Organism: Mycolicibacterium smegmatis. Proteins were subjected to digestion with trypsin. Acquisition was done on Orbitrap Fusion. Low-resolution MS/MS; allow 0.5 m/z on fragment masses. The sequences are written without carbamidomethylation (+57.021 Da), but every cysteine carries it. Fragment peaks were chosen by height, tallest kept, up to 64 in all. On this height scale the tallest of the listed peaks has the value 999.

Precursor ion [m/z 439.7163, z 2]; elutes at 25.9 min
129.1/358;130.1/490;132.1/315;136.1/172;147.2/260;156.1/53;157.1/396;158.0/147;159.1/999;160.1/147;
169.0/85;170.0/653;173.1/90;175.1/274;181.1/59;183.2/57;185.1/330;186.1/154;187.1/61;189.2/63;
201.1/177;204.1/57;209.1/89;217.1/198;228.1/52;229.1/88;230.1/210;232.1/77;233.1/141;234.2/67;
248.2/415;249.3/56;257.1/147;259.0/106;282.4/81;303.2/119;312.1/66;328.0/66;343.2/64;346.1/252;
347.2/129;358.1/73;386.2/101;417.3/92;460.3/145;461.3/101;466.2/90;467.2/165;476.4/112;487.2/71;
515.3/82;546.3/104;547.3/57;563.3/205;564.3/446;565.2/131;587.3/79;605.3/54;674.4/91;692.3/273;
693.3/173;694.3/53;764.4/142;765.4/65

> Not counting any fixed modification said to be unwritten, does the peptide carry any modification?
No.

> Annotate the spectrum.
{"129.1": "y1-18", "147.2": "y1", "248.2": "y2", "303.2": "y5^2", "476.4": "y4", "587.3": "y5-18", "605.3": "y5", "674.4": "y6-18", "692.3": "y6"}

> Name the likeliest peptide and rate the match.
WSEEVTK
Est. probability: 0.99

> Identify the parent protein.
Polyphosphate glucokinase (MSMEG_2760, A0QW03), residues 199 to 205.